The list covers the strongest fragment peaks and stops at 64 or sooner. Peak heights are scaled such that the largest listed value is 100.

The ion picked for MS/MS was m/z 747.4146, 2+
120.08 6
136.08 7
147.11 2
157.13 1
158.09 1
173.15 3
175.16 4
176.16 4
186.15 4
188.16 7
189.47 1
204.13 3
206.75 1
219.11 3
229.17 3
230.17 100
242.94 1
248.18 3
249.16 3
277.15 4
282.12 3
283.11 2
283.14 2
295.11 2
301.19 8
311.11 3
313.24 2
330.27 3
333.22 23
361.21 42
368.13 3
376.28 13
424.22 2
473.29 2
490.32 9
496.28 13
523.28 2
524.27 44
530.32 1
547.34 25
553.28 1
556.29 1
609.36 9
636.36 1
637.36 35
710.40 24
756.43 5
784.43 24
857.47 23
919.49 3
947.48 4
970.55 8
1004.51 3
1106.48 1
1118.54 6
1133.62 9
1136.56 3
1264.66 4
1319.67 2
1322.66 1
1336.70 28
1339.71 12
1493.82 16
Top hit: [TMT6plex]-MYLFYGNK[TMT6plex] [confident, 99%]
Mods: a TMT 6/10/11-plex tag on the N-terminus and a TMT 6/10/11-plex tag on K8
Theoretical neutral mass: 1492.8154 Da
Backbone bonds with an ion: 7 of 7
Protein match: AP-2 complex subunit alpha-1 (Ap2a1, P17426)
Protein positions: 776-783
Organism: Mus musculus
Stretches of unproven order: none
Identified fragments:
120.08 6 F immonium
136.08 7 Y immonium
147.11 2 ?
157.13 1 ?
158.09 1 ?
173.15 3 ?
175.16 4 ?
176.16 4 ?
186.15 4 ?
188.16 7 ?
189.47 1 ?
204.13 3 ?
206.75 1 ?
219.11 3 ?
229.17 3 ?
230.17 100 whole tag
242.94 1 ?
248.18 3 ?
249.16 3 internal-YL-CO
277.15 4 internal-YL
282.12 3 ?
283.11 2 ?
283.14 2 ?
295.11 2 ?
301.19 8 ?
311.11 3 ?
313.24 2 ?
330.27 3 ?
333.22 23 a1
361.21 42 b1
368.13 3 ?
376.28 13 y1
424.22 2 internal-YLF
473.29 2 y2-NH3
490.32 9 y2
496.28 13 a2
523.28 2 ?
524.27 44 b2
530.32 1 y3-NH3
547.34 25 y3
553.28 1 ?
556.29 1 ?
609.36 9 a3
636.36 1 ?
637.36 35 b3
710.40 24 y4
756.43 5 a4
784.43 24 b4
857.47 23 y5
919.49 3 a5
947.48 4 b5
970.55 8 y6
1004.51 3 b6
1106.48 1 ?
1118.54 6 ?
1133.62 9 y7
1136.56 3 ?
1264.66 4 ?
1319.67 2 ?
1322.66 1 ?
1336.70 28 ?
1339.71 12 ?
1493.82 16 parent

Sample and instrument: Taxon: Mus musculus. The study asks how loss of fatty acid 2-hydroxylase (FA2H), the cause of spastic paraplegia 35, changes the protein make-up of central nervous system myelin. Brain myelin from wild-type and FA2H knockout mice aged 6, 13 and 17 months was compared by TMT-labelled quantitative proteomics. The sample: material: brain myelin; mixed conditions: wild type and FA2H knockout at 6, 13 and 17 months. Proteins were subjected to digestion with trypsin. Mass spectrometer used: LTQ Orbitrap Velos. These are deconvoluted peaks, so an ion of higher charge, the precursor included, can appear at its 1+ m/z.